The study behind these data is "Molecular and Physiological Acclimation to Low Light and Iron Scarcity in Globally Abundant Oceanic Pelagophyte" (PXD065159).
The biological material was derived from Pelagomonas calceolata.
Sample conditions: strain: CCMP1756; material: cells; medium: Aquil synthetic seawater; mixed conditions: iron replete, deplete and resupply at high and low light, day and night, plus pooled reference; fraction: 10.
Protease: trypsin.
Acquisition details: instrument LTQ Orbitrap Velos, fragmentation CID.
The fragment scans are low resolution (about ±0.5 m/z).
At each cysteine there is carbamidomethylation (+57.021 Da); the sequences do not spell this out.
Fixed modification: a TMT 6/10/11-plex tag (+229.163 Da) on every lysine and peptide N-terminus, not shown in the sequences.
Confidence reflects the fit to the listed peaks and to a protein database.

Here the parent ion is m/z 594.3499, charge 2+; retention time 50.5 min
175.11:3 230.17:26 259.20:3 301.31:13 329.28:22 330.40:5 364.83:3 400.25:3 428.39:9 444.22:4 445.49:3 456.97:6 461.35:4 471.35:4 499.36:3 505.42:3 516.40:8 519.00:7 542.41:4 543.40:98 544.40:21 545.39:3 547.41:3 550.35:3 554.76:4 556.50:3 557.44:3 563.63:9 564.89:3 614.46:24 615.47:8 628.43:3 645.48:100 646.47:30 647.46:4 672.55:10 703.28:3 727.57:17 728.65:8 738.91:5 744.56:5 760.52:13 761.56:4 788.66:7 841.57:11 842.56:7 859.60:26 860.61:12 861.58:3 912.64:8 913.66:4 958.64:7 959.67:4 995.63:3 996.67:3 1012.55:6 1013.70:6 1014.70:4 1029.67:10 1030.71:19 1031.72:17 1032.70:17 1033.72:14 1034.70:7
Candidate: VVDALNATR
Est. probability: 0.99
Modifications: only the fixed ones | Monoisotopic mass: 1186.6873 Da | Mass error: -1.7 ppm | Cleavages seen: 8 of 8 | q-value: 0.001 | From protein: Uncharacterized protein (PECAL_4P08240, A0A8J2WZB5) | Residues: 414-422
Marked peaks: y1 (175.11), y2-NH3 (259.20), a1 (301.31), b1 (329.28), b2 (428.39), y4-NH3 (444.22), y4 (461.35), b3 (543.40), b3 13C (544.40), y5-H2O (556.50), y5-NH3 (557.44), b4 (614.46), b4 13C (615.47), y6-NH3 (628.43), y6 (645.48), y6 13C (646.47), b5 (727.57), b5 13C (728.65), y7 (760.52), y7 13C (761.56), b6 (841.57), y8 (859.60), y8 13C (860.61), b7 (912.64), b7 13C (913.66), b8-H2O (995.63), b8-NH3 (996.67), b8 (1013.70), b8 13C (1014.70)